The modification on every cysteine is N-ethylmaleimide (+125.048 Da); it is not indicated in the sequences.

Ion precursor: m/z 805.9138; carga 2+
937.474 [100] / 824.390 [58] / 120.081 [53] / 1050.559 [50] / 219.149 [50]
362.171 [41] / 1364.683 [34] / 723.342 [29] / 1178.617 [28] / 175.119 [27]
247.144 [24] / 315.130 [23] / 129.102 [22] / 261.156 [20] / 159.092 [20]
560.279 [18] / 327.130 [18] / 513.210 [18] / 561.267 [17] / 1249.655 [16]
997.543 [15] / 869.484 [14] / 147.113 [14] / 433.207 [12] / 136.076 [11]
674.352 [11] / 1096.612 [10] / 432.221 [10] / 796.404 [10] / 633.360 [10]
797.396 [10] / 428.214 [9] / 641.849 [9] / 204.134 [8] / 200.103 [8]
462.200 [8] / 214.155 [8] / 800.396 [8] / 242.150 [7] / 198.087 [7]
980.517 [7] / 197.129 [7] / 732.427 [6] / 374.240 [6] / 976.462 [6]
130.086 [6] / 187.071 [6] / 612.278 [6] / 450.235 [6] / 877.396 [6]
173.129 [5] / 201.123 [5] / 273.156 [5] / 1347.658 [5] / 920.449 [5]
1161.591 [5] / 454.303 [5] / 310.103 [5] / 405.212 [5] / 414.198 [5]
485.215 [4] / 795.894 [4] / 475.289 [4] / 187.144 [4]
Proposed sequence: FVDAQILTYQQER
Confidence: secure, 99%
Close rivals: -
Modified residues: none | Precursor mass error: +1.9 ppm | Explained intensity: 69% | Backbone bonds with an ion: 10 of 12 | Source protein: Not1, isoform H (Not1, A0A0B4LEZ3) | Taxon: Drosophila melanogaster | Precursor neutral mass: 1609.813 Da | Order not shown by the fragments: F1-V2, Q11-E12
Fragment ions: 120.081 immonium F, 136.076 immonium Y, 175.119 y1, 187.071 internal DA, 200.103 internal AQ, 214.155 internal QI-CO, 219.149 a2, 242.150 internal QI, 247.144 b2, 315.130 internal DAQ, 362.171 b3, 405.212 a4, 414.198 internal VDAQ, 428.214 internal DAQI, 432.221 y3, 433.207 b4, 560.279 y4, 561.267 b5, 674.352 b6, 723.342 y5, 797.396 prec-NH3(2+), 824.390 y6, 920.449 y7-NH3, 937.474 y7, 1050.559 y8, 1161.591 b10-H2O, 1178.617 y9, 1249.655 y10, 1347.658 y11-NH3, 1364.683 y11

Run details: Taxon: Drosophila melanogaster. Experimental condition: strain: S2R+; material: cells; genotype: control knockdown (lacZ dsRNA). Cleavage enzyme: trypsin. Which instrument and fragmentation? Q Exactive Plus and HCD.